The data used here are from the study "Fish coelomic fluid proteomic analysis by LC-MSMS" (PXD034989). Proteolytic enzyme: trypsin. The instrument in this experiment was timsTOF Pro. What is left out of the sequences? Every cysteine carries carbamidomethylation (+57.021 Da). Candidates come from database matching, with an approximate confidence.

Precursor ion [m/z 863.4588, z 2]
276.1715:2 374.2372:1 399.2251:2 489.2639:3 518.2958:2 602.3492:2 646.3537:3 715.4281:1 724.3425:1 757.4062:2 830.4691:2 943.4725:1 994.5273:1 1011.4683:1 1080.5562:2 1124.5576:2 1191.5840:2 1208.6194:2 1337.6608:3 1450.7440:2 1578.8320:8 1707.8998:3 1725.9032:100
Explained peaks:
- prec, 1725.9032
- y13, 1578.8320
- y4, 489.2639
- y11, 1337.6608
- b5, 646.3537
- y9, 1080.5562
- y10, 1208.6194
- y12, 1450.7440
- y5, 602.3492
- y7, 830.4691
- b2, 276.1715
- b4, 518.2958
- y10-17, 1191.5840
- b9, 1124.5576
- b8, 1011.4683
- y6, 715.4281
- y3, 374.2372
Leading candidate: FKLEQSYDLIDNLK [firm, 99%]
Molecular formula: C79H124N18O25
Monoisotopic mass: 1724.8985 Da
Bonds covered: 10 of 13
Stretches of unproven order: S6-Y7, N12-K14